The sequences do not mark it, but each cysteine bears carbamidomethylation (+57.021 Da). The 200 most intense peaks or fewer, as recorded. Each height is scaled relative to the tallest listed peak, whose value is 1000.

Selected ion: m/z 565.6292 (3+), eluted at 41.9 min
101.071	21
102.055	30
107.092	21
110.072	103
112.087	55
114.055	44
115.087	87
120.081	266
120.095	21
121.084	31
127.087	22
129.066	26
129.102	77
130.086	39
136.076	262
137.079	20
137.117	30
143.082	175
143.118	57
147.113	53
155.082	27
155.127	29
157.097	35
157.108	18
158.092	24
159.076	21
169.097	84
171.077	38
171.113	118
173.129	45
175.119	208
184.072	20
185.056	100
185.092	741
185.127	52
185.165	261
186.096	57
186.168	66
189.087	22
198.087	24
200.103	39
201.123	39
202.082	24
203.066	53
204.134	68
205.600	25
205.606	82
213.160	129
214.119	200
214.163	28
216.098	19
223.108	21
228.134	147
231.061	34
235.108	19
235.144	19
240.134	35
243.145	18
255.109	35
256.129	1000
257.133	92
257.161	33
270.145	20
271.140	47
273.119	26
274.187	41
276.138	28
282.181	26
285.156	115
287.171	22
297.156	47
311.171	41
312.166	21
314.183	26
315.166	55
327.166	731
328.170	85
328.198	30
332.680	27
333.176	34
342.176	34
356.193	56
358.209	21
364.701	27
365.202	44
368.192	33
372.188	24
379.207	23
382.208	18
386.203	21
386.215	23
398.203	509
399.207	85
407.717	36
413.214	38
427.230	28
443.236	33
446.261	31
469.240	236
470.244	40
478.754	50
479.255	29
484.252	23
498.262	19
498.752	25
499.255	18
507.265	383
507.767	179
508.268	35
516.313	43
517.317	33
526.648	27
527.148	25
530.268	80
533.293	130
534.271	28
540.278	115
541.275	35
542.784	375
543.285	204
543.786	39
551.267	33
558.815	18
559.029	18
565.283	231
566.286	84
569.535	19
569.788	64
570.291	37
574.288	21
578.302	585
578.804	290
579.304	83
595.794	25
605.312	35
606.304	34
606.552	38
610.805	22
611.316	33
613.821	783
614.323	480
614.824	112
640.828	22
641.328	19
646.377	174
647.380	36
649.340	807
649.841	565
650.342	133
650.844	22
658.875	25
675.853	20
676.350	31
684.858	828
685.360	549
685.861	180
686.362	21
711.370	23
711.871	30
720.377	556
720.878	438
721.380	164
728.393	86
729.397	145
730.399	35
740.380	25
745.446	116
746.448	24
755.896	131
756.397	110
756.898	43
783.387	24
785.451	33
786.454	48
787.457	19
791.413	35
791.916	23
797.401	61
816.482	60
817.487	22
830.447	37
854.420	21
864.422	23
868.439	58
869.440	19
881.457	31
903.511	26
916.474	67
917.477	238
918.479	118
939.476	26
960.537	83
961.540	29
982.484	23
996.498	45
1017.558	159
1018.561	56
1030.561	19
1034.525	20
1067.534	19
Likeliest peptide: [Acetyl]-AAAAAAAAAPAAAATAPTTAA 0.90
Monoisotopic mass: 1693.8635 Da
Share of listed intensity explained: 23%
Bonds covered: 9 of 20
From protein: Signal recognition particle 14 kDa protein (SRP14, P37108)
Location: 108-128
Explained peaks: {"256.129": "b3", "185.092": "b2", "327.166": "b4", "398.203": "b5", "469.240": "b6", "214.119": "int. AAA", "143.082": "y2-H2O", "228.134": "a3", "540.278": "b7", "285.156": "int. AAAA", "257.133": "b3 isotope", "328.170": "b4 isotope", "399.207": "b5 isotope", "916.474": "y11", "186.096": "b2 isotope", "315.166": "int. AAAT", "114.055": "b1", "311.171": "int. AAAP", "470.244": "b6 isotope", "157.097": "a2", "240.134": "int. AAP", "611.316": "b8", "270.145": "int. TAP", "382.208": "int. PAAAA"}

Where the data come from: Species sampled: Homo sapiens. Fragmentation: HCD.